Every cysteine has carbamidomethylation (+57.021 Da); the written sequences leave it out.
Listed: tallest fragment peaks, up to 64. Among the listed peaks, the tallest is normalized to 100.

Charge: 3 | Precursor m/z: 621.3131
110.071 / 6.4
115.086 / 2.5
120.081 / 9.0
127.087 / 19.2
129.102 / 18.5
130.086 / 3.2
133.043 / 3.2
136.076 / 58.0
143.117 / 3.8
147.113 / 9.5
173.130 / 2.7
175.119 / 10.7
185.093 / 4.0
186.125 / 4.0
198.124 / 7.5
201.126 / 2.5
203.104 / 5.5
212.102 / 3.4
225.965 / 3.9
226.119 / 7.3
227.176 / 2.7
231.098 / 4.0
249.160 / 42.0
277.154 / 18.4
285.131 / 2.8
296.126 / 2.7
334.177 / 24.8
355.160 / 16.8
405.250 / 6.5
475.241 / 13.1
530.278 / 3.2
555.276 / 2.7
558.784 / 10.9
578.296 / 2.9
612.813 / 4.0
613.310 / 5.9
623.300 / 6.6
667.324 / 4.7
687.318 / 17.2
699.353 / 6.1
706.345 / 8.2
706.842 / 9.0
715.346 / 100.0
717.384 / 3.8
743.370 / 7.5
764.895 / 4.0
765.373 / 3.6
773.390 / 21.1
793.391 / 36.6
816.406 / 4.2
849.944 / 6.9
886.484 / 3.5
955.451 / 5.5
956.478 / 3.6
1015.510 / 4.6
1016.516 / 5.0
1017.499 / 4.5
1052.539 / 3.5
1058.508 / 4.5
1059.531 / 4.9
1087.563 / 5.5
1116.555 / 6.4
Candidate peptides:
1. YLGVPSEGPFKPDHYR (prob. 99%)
PTMs: none | Theoretical neutral mass: 1860.9159 Da | Precursor mass error: +0.9 ppm | Matched intensity: 62% | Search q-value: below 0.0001 | Residues the ladder does not order: P5-S6, P9-K11, P12-D13, H14-Y15
Fragment matches:
y12++: 715.346
imm(Y): 136.076
a2: 249.160
y14++: 793.391
b3: 334.177
b2: 277.154
y5: 687.318
y3: 475.241
y9++: 558.784
y1: 175.119
imm(F): 120.081
y12-NH3++: 706.842
y12-H2O++: 706.345
y15++: 849.944
y10++: 623.300
y9: 1116.555
imm(H): 110.071
y8: 1059.531
internal-PS: 185.093
y8++: 530.278

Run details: The material is from Scophthalmus maximus. Experimental condition: material: liver lipid droplets; time: 48 hours post-injection; treatment: PBS injection (control). Protease used: trypsin. MS instrument: Q Exactive HF | fragmentation: HCD.